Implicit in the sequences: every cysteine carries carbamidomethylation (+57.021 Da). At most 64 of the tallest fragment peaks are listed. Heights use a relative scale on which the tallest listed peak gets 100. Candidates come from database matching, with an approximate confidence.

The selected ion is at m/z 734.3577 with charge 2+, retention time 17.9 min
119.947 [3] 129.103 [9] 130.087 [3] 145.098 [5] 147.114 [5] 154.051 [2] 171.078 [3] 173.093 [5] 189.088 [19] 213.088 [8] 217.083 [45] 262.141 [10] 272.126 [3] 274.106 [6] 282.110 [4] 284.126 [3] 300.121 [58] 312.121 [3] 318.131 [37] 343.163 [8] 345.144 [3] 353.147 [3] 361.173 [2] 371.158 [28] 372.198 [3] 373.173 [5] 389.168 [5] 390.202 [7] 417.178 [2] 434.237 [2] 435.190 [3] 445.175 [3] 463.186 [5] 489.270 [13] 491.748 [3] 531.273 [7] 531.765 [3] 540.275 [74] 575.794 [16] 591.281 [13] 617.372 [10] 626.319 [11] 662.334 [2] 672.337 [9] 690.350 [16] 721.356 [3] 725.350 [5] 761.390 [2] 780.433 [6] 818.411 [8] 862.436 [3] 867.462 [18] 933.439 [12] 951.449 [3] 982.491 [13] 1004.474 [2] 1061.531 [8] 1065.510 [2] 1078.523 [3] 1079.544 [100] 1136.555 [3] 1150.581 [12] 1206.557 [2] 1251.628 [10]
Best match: SETAPDSYKVQDK
Posterior probability: 0.99
Elemental formula: C62H98N16O25 | Precursor error: +8.1 ppm | Neutral mass: 1466.701 Da | Order not fixed by the main ion series: S1-E2
Matched peaks:
129.10	y(1)-H2O+
130.09	y(1)-NH3+
145.10	int. TA-CO
147.11	y(1)+
173.09	int. TA
189.09	a(2)+
213.09	int. PD
217.08	b(2)+
262.14	y(2)+
284.13	int. APD
300.12	b(3)-H2O+
318.13	b(3)+
343.16	int. VQD
361.17	a(4)+
371.16	b(4)-H2O+
373.17	y(3)-NH3+
389.17	b(4)+
390.20	y(3)+
434.24	y(7)++
463.19	int. PDSY
489.27	y(4)+
491.75	y(8)++
531.27	y(9)-H2O++
531.77	y(9)-NH3++
540.28	y(9)++
575.79	y(10)++
591.28	int. PDSYK
617.37	y(5)+
626.32	y(11)++
690.35	int. PDSYKV
725.35	precursor-H2O++
780.43	y(6)+
867.46	y(7)+
982.49	y(8)+
1061.53	y(9)-H2O+
1079.54	y(9)+
1150.58	y(10)+
1251.63	y(11)+

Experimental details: Conditions of this sample: run type: standard; material: synthetic tryptic peptide pool. These are HCD spectra acquired on Orbitrap Fusion ETD. No biological sample was used; the peptides were synthesised.